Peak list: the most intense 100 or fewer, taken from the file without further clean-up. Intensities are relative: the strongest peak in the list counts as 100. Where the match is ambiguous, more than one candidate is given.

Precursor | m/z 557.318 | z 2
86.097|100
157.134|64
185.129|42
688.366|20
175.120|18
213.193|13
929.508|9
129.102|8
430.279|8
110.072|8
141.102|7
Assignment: ALAGLEELAAR 90%
Mods: none
Monoisotopic mass: 1112.6190 Da
Backbone bonds with an ion: 4 of 10
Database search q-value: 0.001
Order taken from the database: A1-L2, A3-L5, L8-A10
Annotation: 86.097: imm(L/I); 157.134: a2; 175.120: y1; 185.129: b2; 430.279: y4; 688.366: y6; 929.508: y9

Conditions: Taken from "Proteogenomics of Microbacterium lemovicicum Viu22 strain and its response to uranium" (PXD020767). Origin (species): Microbacterium sp. LEw-1055. Shotgun proteomics of the bacterium Microbacterium lemovicicum Viu22 exposed to 10 µM uranyl nitrate versus an untreated control, sampled at 30 min, 4 h and 24 h. Proteins were identified against a database derived from the strain's complete genome. Conditions of this sample: strain: Viu22. Digestion: trypsin. MS used: Q Exactive HF.